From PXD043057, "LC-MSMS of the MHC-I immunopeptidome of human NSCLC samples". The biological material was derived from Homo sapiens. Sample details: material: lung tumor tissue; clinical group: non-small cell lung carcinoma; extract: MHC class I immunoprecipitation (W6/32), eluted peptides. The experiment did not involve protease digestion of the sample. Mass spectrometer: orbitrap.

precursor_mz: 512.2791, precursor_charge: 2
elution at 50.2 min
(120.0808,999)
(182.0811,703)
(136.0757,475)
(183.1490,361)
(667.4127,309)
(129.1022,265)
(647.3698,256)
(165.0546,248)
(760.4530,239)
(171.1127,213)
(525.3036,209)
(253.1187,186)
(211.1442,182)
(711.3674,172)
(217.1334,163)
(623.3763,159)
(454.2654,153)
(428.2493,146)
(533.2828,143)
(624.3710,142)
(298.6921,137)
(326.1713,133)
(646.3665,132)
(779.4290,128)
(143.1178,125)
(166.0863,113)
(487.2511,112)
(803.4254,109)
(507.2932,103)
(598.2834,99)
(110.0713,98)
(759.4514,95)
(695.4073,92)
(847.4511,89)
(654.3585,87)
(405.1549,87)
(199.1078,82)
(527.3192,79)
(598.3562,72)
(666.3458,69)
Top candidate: FPLDKAVAY
Chance of being right: 99%
Next best: -
Formula: C50H74N10O13; Theoretical neutral mass: 1022.5437 Da; Mass error: -0.0 ppm; Cleavages seen: 4 of 8; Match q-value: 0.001; Precursor neutral mass: 1022.544 Da; Stretches of unproven order: F1-P2, D4-V7
Fragment annotation:
120.0808,immonium F
182.0811,y1
136.0757,immonium Y
525.3036,internal PLDKA
253.1187,y2
217.1334,a2
454.2654,internal PLDK
428.2493,internal LDKA
624.3710,internal PLDKAV
326.1713,internal PLD
779.4290,y7
654.3585,b6-H2O
666.3458,y6